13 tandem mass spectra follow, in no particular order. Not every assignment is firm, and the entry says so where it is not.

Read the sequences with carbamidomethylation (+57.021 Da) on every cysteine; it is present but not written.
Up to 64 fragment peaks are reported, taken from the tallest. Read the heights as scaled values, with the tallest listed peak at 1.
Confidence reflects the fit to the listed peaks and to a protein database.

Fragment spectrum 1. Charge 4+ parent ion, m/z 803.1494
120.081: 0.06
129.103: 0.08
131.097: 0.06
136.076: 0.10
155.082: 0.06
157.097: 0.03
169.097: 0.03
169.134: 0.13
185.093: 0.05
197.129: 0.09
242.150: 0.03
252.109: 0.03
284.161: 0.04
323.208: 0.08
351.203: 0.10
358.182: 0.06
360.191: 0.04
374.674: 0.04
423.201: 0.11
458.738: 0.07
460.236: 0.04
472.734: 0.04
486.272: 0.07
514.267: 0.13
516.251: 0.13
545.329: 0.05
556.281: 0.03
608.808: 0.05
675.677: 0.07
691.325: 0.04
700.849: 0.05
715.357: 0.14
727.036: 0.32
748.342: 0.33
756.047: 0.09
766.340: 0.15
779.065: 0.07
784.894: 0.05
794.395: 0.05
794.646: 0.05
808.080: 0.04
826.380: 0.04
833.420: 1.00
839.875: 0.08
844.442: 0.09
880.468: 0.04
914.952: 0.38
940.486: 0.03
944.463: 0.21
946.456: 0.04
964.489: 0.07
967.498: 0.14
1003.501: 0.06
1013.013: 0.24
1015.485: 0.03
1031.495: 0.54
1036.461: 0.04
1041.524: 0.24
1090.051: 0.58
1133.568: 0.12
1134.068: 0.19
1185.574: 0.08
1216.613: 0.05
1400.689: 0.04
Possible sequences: no peptide assigned

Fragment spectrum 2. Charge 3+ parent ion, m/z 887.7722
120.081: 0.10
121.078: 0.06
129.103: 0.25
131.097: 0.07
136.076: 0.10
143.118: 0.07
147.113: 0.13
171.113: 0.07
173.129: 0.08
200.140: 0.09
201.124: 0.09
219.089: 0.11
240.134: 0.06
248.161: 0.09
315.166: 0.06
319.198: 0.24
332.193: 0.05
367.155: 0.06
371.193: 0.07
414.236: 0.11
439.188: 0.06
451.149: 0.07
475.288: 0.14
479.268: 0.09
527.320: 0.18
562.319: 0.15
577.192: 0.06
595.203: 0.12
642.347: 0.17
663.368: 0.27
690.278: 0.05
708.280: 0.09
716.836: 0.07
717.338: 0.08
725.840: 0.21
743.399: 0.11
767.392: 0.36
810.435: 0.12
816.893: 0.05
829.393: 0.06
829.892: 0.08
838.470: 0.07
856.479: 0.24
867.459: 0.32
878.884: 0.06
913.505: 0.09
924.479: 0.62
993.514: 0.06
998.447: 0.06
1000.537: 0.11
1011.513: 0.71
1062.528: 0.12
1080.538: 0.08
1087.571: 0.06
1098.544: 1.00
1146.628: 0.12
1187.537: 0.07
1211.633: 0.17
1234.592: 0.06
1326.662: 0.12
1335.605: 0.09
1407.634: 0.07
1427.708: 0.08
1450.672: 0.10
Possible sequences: {"AKDVLDTLGSSM[Oxidation]TDLSSGGFTSGVATK": "99%"}
Identified fragments: [(120.08, "imm. F"), (129.10, "y1-H2O"), (143.12, "int(LG-CO)"), (147.11, "y1"), (171.11, "int(LG)"), (200.14, "b2"), (201.12, "y4-NH3^2"), (248.16, "y2"), (315.17, "b3"), (319.20, "y3"), (332.19, "y7^2"), (414.24, "b4"), (451.15, "int(SM[Oxidation]TD)"), (475.29, "y5"), (527.32, "b5"), (562.32, "y6"), (642.35, "b6"), (663.37, "y7"), (716.84, "b14-H2O^2"), (717.34, "b14-NH3^2"), (725.84, "b14^2"), (743.40, "b7"), (810.44, "y8"), (816.89, "b16-H2O^2"), (838.47, "b8-H2O"), (856.48, "b8"), (867.46, "y9"), (913.51, "b9"), (924.48, "y10"), (993.51, "y11-H2O"), (1000.54, "b10"), (1011.51, "y11"), (1080.54, "y12-H2O"), (1087.57, "b11"), (1098.54, "y12"), (1211.63, "y13"), (1234.59, "b12"), (1326.66, "y14"), (1427.71, "y15"), (1450.67, "b14")]

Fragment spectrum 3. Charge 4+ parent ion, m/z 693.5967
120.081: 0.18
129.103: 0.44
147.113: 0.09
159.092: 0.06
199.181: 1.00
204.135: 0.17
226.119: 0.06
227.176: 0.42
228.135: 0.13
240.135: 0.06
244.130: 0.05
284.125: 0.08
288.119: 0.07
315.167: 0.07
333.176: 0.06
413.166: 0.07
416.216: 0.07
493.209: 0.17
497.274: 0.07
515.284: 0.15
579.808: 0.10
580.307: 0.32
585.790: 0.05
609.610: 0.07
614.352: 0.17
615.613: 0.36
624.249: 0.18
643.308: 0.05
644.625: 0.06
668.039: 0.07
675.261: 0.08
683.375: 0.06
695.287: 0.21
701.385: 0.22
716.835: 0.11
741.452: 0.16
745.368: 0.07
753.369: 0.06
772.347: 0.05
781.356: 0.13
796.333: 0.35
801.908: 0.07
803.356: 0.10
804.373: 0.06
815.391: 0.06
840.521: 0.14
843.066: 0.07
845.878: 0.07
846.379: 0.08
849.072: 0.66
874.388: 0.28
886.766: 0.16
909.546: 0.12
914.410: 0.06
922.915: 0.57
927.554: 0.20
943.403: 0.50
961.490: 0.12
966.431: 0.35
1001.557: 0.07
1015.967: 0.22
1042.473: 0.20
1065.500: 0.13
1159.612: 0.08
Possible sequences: {"LLTGEKVVSPGEEFDKVFTAMCEGK": "99%"}
Identified fragments: [(120.08, "imm. F"), (129.10, "y1-H2O"), (147.11, "y1"), (199.18, "a2"), (204.14, "y2"), (227.18, "b2"), (244.13, "int(DK)"), (284.13, "int(PGE)"), (288.12, "int(TGE)"), (315.17, "y3-H2O"), (333.18, "y3"), (413.17, "int(PGEE)"), (416.22, "int(TGEK)"), (493.21, "y4"), (585.79, "y10^2"), (615.61, "y16^3"), (624.25, "y5"), (644.63, "y17^3"), (675.26, "int(PGEEFD)"), (695.29, "y6"), (716.84, "y12^2"), (741.45, "b7"), (753.37, "y20^3"), (772.35, "y13-H2O^2"), (781.36, "y13^2"), (796.33, "y7"), (815.39, "y22^3"), (840.52, "b8"), (845.88, "y14^2"), (846.38, "y14^2 M+1"), (849.07, "y23^3"), (874.39, "y15^2"), (886.77, "y24^3"), (909.55, "b9-H2O"), (914.41, "y16-NH3^2"), (922.92, "y16^2"), (927.55, "b9"), (943.40, "y8"), (966.43, "y17^2"), (1015.97, "y18^2"), (1042.47, "y9"), (1065.50, "y19^2")]

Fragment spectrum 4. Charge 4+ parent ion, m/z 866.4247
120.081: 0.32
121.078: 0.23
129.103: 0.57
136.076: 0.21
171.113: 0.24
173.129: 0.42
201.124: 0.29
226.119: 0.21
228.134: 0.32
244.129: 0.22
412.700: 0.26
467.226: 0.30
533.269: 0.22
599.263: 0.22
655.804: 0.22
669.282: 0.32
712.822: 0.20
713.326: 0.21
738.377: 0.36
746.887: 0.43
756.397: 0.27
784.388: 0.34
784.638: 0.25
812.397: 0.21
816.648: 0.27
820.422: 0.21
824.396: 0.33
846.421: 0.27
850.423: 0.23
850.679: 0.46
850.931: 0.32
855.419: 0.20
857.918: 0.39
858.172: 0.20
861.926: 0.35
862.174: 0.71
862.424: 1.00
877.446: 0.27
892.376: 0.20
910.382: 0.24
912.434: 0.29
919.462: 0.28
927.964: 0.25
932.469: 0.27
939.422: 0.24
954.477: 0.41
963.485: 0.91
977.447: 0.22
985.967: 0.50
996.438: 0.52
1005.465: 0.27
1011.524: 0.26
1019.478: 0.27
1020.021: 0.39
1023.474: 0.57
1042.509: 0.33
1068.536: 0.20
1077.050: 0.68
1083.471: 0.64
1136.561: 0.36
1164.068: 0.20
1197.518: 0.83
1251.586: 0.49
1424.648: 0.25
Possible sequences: {"SLEHSDGPSILDKIFNTAINLNSGDSSNM[Oxidation]NKK": "99%"}
Identified fragments: [(120.08, "imm. F"), (129.10, "y1-H2O"), (173.13, "a2"), (201.12, "b2"), (228.13, "int(IN)"), (244.13, "int(DK)"), (412.70, "y7^2"), (467.23, "b4"), (599.26, "y11^2"), (655.80, "y12^2"), (669.28, "b6"), (712.82, "y13^2"), (713.33, "y13^2 M+1"), (738.38, "b14-NH3^2"), (746.89, "b14^2"), (820.42, "b15^2"), (824.40, "y7"), (850.42, "parent-CH4SO^4"), (850.68, "parent-CH4SO^4 M+1"), (850.93, "parent-CH4SO^4 M+2"), (855.42, "y16^2"), (861.93, "parent-H2O^4"), (862.17, "parent-NH3^4"), (862.42, "parent-NH3^4 M+1"), (877.45, "b16^2"), (892.38, "b9-H2O"), (910.38, "b9"), (912.43, "y17^2"), (919.46, "b17-NH3^2"), (927.96, "b17^2"), (939.42, "y8"), (954.48, "b18-H2O^2"), (963.49, "b18^2"), (977.45, "y18-NH3^2"), (985.97, "y18^2"), (996.44, "y9"), (1005.47, "b10-H2O"), (1011.52, "b19-NH3^2"), (1019.48, "y10-CH4SO"), (1020.02, "b19^2"), (1023.47, "b10"), (1042.51, "y19^2"), (1068.54, "b20-NH3^2"), (1077.05, "b20^2"), (1083.47, "y10"), (1136.56, "b11"), (1164.07, "y21^2"), (1197.52, "y11"), (1251.59, "b12"), (1424.65, "y13")]

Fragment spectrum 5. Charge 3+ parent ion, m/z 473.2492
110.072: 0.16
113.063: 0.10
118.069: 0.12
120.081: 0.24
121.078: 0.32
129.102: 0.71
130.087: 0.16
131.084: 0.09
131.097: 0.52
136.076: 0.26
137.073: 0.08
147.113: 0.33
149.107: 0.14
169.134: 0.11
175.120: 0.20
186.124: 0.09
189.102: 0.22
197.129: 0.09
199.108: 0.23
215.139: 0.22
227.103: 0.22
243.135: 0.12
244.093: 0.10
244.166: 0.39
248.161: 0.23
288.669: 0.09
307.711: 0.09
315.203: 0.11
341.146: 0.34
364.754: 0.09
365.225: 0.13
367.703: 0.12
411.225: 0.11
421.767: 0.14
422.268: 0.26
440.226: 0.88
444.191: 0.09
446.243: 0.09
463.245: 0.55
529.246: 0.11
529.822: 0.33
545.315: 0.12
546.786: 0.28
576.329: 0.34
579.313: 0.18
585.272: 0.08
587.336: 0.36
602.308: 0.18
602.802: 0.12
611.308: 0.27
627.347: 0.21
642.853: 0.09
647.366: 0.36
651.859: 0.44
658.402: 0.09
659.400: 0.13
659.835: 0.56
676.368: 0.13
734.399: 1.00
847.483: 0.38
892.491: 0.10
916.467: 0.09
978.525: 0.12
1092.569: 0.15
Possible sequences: {"VPENMLSAICKR": "99%"}
Identified fragments: [(169.13, "a2"), (175.12, "y1"), (197.13, "b2"), (288.67, "y4^2"), (341.15, "int(PEN)"), (367.70, "y6^2"), (440.23, "y11^3"), (463.25, "y3"), (546.79, "y9^2"), (576.33, "y4"), (585.27, "int(PENML)"), (602.31, "y10-H2O^2"), (602.80, "y10-H2O^2 M+1"), (611.31, "y10^2"), (647.37, "y5"), (659.84, "y11^2"), (734.40, "y6"), (847.48, "y7"), (978.53, "y8"), (1092.57, "y9")]

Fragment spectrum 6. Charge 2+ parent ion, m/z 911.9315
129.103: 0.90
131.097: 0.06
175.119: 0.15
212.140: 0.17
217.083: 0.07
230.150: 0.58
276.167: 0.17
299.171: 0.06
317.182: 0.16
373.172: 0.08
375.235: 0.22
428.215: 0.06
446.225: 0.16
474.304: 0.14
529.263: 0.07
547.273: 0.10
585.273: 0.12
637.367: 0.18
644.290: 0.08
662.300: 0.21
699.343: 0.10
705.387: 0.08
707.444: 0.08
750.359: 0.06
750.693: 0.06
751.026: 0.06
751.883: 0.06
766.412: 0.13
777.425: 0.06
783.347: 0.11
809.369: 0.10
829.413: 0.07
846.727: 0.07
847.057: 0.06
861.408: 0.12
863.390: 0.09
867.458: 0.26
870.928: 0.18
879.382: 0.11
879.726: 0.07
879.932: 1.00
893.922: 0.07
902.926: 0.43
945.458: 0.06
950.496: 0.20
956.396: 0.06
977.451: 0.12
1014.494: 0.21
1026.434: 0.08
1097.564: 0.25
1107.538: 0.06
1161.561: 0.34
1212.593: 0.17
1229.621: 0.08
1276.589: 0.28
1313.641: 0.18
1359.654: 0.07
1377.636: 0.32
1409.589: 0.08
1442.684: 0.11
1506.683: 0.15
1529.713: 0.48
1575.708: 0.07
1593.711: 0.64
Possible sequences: {"TKSETDFM[Oxidation]TEYVVTR": "99%"}
Identified fragments: [(175.12, "y1"), (212.14, "b2-H2O"), (217.08, "int(SE)"), (230.15, "b2"), (276.17, "y2"), (299.17, "b3-H2O"), (317.18, "b3"), (375.24, "y3"), (428.22, "b4-H2O"), (446.23, "b4"), (474.30, "y4"), (529.26, "b5-H2O"), (547.27, "b5"), (637.37, "y5"), (644.29, "b6-H2O"), (662.30, "b6"), (766.41, "y6"), (809.37, "b7"), (829.41, "y14-CH4SO^2"), (861.41, "y14^2"), (867.46, "y7"), (879.93, "parent-CH4SO^2"), (902.93, "parent-H2O^2"), (950.50, "y8-CH4SO"), (956.40, "b8"), (1014.49, "y8"), (1097.56, "y9-CH4SO"), (1161.56, "y9"), (1212.59, "y10-CH4SO"), (1276.59, "y10"), (1313.64, "y11-CH4SO"), (1377.64, "y11"), (1442.68, "y12-CH4SO"), (1506.68, "y12"), (1529.71, "y13-CH4SO"), (1575.71, "y13-H2O"), (1593.71, "y13")]

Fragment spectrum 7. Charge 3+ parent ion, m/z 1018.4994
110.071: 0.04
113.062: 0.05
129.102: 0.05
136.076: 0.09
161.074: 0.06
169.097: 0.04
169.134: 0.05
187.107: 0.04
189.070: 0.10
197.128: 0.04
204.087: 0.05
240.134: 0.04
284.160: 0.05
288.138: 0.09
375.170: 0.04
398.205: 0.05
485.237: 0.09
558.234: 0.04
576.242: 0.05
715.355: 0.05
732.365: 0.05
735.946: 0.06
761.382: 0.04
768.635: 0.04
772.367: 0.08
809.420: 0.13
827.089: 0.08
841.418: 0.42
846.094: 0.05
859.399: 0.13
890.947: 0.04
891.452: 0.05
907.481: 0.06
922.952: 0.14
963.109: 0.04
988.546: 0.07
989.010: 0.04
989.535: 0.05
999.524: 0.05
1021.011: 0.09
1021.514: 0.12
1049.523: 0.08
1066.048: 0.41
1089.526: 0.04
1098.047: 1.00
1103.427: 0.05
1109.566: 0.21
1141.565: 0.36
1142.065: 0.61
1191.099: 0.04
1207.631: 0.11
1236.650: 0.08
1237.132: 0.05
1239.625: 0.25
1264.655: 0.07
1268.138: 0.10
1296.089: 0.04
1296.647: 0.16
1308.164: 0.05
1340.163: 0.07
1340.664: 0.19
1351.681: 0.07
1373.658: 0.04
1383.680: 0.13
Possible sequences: unassigned

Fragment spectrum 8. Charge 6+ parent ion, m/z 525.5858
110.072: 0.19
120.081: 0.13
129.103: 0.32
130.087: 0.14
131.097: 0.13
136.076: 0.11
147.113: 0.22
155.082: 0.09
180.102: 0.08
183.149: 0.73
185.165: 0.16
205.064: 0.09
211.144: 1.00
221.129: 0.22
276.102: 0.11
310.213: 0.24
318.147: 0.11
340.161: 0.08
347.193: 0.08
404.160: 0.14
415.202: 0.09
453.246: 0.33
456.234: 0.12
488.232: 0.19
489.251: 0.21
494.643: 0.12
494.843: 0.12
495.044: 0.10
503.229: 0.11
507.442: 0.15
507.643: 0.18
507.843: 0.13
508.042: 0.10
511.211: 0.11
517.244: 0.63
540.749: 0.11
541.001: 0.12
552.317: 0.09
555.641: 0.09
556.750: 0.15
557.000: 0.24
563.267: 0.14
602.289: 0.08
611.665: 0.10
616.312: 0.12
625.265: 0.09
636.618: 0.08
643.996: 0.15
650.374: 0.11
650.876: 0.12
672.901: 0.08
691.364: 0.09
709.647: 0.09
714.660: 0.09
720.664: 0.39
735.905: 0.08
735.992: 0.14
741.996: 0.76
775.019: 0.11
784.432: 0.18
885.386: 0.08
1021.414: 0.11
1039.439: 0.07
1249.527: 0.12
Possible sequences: no peptide assigned

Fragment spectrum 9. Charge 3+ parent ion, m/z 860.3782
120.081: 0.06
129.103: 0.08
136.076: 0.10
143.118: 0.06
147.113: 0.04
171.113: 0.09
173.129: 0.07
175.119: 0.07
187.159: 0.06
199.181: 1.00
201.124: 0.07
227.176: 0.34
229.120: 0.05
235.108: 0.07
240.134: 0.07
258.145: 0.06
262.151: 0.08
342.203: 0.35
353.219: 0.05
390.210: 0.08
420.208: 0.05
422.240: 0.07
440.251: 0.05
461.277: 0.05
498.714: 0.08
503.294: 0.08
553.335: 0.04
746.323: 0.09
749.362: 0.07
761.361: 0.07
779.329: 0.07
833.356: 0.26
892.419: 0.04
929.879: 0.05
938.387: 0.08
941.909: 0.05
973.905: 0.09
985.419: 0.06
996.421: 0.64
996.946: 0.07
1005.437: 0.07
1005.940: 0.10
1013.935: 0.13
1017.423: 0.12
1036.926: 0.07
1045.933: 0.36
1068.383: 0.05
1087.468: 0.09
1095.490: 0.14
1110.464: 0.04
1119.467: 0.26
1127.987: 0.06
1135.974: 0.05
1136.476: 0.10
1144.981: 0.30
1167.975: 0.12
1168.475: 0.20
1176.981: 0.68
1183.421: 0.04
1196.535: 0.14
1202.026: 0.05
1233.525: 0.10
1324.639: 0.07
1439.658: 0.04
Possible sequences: {"IIDFGSACM[Oxidation]EDKTVYSY[Phospho]IQSR": "99%"}
Identified fragments: [(120.08, "imm. F"), (136.08, "imm. Y"), (173.13, "int(TV-CO)"), (175.12, "y1"), (199.18, "a2"), (201.12, "int(TV)"), (227.18, "b2"), (229.12, "int(ID)"), (262.15, "y2"), (342.20, "b3"), (390.21, "y3"), (498.71, "y7^2"), (503.29, "y4"), (746.32, "y5"), (833.36, "y6"), (929.88, "y14-NH3^2"), (938.39, "y14^2"), (941.91, "y15-CH4SO^2"), (973.91, "y15^2"), (985.42, "y16-CH4SO^2"), (996.42, "y7"), (1013.94, "y17-CH4SO^2"), (1017.42, "y16^2"), (1036.93, "y17-H2O^2"), (1045.93, "y17^2"), (1087.47, "y18-CH4SO^2"), (1095.49, "y8"), (1110.46, "y18-H2O^2"), (1119.47, "y18^2"), (1144.98, "y19-CH4SO^2"), (1167.98, "y19-H2O^2"), (1168.48, "y19-NH3^2"), (1176.98, "y19^2"), (1196.54, "y9"), (1233.53, "y20^2"), (1324.64, "y10"), (1439.66, "y11")]

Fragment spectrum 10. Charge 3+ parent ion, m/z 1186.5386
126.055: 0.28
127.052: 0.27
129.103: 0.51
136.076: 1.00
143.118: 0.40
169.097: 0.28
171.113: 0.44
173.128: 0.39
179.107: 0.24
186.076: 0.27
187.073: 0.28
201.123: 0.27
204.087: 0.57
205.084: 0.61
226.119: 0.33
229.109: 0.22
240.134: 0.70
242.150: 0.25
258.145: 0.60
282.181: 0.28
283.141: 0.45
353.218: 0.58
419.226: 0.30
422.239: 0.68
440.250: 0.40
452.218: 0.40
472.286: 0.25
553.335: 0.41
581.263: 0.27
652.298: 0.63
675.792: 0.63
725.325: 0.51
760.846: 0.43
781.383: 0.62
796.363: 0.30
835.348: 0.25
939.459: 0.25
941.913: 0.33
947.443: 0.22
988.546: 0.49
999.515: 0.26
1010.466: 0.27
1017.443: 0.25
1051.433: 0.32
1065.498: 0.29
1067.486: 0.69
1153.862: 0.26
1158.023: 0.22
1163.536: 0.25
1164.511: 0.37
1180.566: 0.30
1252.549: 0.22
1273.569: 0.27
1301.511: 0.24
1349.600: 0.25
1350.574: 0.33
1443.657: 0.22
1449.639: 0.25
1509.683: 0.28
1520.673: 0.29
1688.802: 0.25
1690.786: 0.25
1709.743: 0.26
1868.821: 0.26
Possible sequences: not identified

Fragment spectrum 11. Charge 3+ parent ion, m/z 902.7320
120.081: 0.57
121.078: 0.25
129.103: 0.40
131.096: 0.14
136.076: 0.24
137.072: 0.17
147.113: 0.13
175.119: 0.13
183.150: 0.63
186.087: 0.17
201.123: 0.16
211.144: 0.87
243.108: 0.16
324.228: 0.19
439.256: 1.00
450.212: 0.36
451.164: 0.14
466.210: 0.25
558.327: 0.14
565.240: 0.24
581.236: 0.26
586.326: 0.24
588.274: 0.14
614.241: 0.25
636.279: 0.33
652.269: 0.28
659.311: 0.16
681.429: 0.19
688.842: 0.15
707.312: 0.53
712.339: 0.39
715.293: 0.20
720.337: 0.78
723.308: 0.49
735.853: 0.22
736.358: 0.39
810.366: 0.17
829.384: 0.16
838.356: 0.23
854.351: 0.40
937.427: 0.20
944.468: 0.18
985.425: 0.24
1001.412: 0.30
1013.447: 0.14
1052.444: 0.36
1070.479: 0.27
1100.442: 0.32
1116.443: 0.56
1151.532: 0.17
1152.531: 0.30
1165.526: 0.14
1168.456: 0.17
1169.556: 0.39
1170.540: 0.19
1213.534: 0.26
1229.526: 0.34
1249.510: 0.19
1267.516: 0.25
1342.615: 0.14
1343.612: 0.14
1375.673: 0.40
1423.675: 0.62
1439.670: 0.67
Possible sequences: {"GAES[Phospho]TDATLNAGVPLIDFM[Oxidation]AADSGMR": "60%", "GAEST[Phospho]DATLNAGVPLIDFM[Oxidation]AADSGMR": "20%", "GAES[Phospho]TDATLNAGVPLIDFMAADSGM[Oxidation]R": "15%", "GAESTDAT[Phospho]LNAGVPLIDFM[Oxidation]AADSGMR": "5%"}
These differ only in where the modification sits.
Identified fragments (first sequence): [(120.08, "imm. F"), (175.12, "y1"), (243.11, "int(NAG)"), (324.23, "int(PLI)"), (439.26, "int(PLID)"), (450.21, "y4"), (565.24, "y5"), (586.33, "int(PLIDF)"), (614.24, "b7-H3PO4"), (636.28, "y6"), (707.31, "y7"), (715.29, "b8-H3PO4"), (720.34, "y13^2"), (854.35, "y8"), (937.43, "y9-CH4SO"), (1001.41, "y9"), (1013.45, "b11-H3PO4"), (1052.44, "y10-CH4SO"), (1070.48, "b12-H3PO4"), (1116.44, "y10"), (1165.53, "y11-CH4SO"), (1168.46, "b12"), (1169.56, "b13-H3PO4"), (1229.53, "y11"), (1249.51, "b13-H2O"), (1267.52, "b13"), (1342.62, "y12"), (1343.61, "y12 M+1"), (1375.67, "y13-CH4SO"), (1439.67, "y13")]

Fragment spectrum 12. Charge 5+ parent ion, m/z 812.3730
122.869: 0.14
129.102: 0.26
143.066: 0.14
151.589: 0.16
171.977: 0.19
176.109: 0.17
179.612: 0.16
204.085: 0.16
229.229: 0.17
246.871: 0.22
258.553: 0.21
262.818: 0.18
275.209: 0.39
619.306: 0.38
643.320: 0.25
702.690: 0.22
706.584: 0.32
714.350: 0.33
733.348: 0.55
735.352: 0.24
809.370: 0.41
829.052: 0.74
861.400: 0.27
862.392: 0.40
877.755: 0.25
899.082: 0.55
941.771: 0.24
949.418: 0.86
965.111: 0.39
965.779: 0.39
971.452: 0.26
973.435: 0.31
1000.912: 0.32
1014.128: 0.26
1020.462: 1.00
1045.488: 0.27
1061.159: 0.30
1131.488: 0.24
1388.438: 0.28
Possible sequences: not identified

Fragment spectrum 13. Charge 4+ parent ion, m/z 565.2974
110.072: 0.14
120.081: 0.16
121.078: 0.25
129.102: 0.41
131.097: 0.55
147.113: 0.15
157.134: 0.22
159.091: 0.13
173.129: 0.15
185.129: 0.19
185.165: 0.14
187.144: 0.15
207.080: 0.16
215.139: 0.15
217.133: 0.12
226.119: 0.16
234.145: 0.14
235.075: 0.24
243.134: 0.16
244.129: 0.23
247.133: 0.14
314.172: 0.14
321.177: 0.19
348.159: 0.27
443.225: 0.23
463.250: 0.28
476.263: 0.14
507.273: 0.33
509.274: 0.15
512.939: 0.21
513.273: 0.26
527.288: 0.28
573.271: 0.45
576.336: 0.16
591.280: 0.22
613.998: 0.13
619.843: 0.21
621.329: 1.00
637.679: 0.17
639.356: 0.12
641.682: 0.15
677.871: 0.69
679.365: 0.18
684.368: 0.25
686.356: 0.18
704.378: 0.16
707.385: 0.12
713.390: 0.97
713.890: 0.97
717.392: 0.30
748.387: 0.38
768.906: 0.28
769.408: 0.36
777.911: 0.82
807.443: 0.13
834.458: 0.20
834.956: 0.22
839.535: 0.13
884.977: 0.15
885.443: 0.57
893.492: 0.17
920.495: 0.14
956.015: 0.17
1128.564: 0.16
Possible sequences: {"M[Oxidation]SIAATLEAIIDKHGDIAASSK": "99%"}
Identified fragments: [(110.07, "imm. H"), (129.10, "y1-H2O"), (147.11, "y1"), (157.13, "int(IA-CO)"), (185.13, "int(IA)"), (187.14, "int(TL-CO)"), (207.08, "a2"), (215.14, "int(TL)"), (234.15, "y2"), (235.08, "b2"), (243.13, "int(LE)"), (244.13, "int(DK)"), (314.17, "int(LEA)"), (321.18, "y3"), (348.16, "b3"), (443.23, "y9^2"), (463.25, "y5"), (507.27, "y10^2"), (527.29, "b6-CH4SO"), (573.27, "b6-H2O"), (576.34, "y6"), (591.28, "b6"), (614.00, "y18^3"), (621.33, "y12^2"), (637.68, "y19^3"), (677.87, "y13^2"), (686.36, "b7-H2O"), (713.39, "y14^2"), (713.89, "y14^2 M+1"), (748.39, "y8"), (768.91, "y15-H2O^2"), (769.41, "b8-CH4SO"), (777.91, "y15^2"), (834.46, "y16^2"), (834.96, "y16^2 M+1"), (884.98, "y17^2"), (885.44, "y9"), (920.50, "y18^2"), (956.02, "y19^2"), (1128.56, "y11")]

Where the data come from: The sample is from Arabidopsis thaliana. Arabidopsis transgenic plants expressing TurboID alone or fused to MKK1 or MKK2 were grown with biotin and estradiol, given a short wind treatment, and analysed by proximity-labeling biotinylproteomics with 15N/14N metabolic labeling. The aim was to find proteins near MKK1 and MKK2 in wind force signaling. These spectra were measured on Orbitrap Fusion Lumos.